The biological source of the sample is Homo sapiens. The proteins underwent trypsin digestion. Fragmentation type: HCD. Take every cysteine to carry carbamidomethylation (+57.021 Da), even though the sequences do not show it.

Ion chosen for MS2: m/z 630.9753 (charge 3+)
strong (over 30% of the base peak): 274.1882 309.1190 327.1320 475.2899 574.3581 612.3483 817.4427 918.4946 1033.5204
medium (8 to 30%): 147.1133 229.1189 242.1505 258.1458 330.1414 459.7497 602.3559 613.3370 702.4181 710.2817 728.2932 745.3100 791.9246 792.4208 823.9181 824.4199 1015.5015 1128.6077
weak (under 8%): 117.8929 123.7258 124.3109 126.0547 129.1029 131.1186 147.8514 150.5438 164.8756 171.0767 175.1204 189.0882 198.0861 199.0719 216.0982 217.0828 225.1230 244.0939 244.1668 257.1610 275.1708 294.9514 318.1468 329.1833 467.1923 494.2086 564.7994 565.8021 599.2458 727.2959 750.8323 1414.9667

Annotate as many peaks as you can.
y1 +K at 147.1133, y2 +Q at 275.1708, y4 +SL at 475.2899, y5 +V at 574.3581, y6 +Q at 702.4181, y7 +N[Deamidated] at 817.4427, y8 +T at 918.4946, y8++ at 459.7497, y9 +D at 1033.5204, b2 +ES at 217.0828, b8 at 745.3100, y1-H2O at 129.1029, y2-H2O at 257.1610, y2-NH3 at 258.1458, y9-H2O at 1015.5015, y10-H2O++ at 564.7994, b2-H2O at 199.0719, b3-H2O at 327.1320, b6-H2O at 599.2458, b8-NH3 at 728.2932, a2 at 189.0882, int(SQ-H2O) at 198.0861, int(SQ) at 216.0982, int(LD) at 229.1189, int(LQ) at 242.1505, int(N[Deamidated]Q) at 244.0939, int(SLQ) at 329.1833, int(ANSG) at 330.1414

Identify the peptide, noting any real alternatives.
ESQANSGALDTN[Deamidated]QVSLQK
Probability correct: 98%
Runners-up: none

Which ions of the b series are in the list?
b2 and b8.

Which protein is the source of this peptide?
Neurotrophin receptor-interacting factor homolog (ZNF274, Q96GC6), residues 404 to 421.